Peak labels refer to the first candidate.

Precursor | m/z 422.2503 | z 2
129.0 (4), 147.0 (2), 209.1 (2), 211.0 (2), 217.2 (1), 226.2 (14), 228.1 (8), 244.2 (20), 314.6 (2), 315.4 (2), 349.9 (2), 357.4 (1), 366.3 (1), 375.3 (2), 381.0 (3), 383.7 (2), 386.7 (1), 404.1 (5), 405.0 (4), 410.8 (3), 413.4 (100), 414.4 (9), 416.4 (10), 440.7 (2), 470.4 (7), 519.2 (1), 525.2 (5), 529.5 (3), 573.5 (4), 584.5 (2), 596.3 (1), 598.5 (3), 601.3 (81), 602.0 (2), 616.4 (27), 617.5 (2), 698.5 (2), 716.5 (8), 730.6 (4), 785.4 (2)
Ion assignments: 416.4: y(4); 529.5: y(5) +L; 616.4: y(6) +S; 730.6: y(7) +N; 228.1: b(2) +IN; 315.4: b(3) +S; 525.2: b(5) +LP; 211.0: b(2)-NH3; 413.4: precursor-H2O++; 617.5: y(6) iso1
Match: INSLPTAK (85%) / KDATLAPK (10%)
More than one peptide fits the precursor and some of the fragments.
Elemental formula: C37H66N10O12; Error: -0.1 ppm; Intensity explained: 46%; Backbone bonds with an ion: 5 of 7

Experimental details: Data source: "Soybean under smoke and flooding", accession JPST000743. The sample: organism: Glycine max. The peptides result from digestion with trypsin. These spectra were measured on LTQ Orbitrap. The fragment scans are low resolution (about ±0.5 m/z).